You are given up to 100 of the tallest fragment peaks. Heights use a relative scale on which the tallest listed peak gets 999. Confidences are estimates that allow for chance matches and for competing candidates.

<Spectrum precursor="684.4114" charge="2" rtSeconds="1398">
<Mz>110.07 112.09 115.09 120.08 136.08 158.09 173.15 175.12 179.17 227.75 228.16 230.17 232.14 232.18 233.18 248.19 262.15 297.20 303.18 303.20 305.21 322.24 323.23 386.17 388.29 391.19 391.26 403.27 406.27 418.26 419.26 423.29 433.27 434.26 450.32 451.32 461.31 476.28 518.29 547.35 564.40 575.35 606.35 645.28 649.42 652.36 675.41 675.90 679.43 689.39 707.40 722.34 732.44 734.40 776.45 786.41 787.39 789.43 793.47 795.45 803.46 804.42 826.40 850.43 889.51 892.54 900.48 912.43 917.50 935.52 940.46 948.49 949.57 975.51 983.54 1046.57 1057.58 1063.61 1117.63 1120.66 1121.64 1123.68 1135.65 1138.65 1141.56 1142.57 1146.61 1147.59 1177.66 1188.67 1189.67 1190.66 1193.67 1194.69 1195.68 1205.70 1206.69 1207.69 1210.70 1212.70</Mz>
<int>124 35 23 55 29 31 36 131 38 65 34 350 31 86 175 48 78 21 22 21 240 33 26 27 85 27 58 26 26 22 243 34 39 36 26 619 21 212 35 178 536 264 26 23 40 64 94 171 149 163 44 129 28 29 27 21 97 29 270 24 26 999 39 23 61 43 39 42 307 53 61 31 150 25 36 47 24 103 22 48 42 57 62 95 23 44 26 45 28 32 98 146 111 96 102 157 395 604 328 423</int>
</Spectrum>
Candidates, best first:
  (tmtpro)-NGVNDIK(tmtpro) - secure, 99%
PTMs: a TMTpro tag on the N-terminus and a TMTpro tag on K7
Elemental formula: C47[13C]14H104N12[15N]4O18
Theoretical neutral mass: 1366.8066 Da
Precursor error: +1.2 ppm
Explained intensity: 46%
Backbone bonds with an ion: 6 of 6
Protein's organism: Homo sapiens
Measured neutral mass: 1366.808 Da
Residues the ladder does not order: none
Identified fragments: 451.32 [y1+ +K(tmtpro)], 564.40 [y2+ +I], 679.43 [y3+ +D], 793.47 [y4+ +N], 892.54 [y5+ +V], 949.57 [y6+ +G], 419.26 [b1+ +(tmtpro)-N], 476.28 [b2+ +G], 575.35 [b3+ +V], 689.39 [b4+ +N], 804.42 [b5+ +D], 917.50 [b6+ +I], 776.45 [y4-NH3+], 786.41 [b5-H2O+], 787.39 [b5-NH3+], 900.48 [b6-NH3+], 391.26 [a1+], 547.35 [a3+], 889.51 [a6+], 675.41 [precursor-H2O++], 675.90 [precursor-NH3++], 386.17 [internal GVND], 305.21 [tag ion]

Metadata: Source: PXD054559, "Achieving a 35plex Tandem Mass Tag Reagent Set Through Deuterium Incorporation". The origin of the sample is Homo sapiens. Sample conditions: material: cells. Proteins were cut into peptides with trypsin. Fragmentation was done with HCD.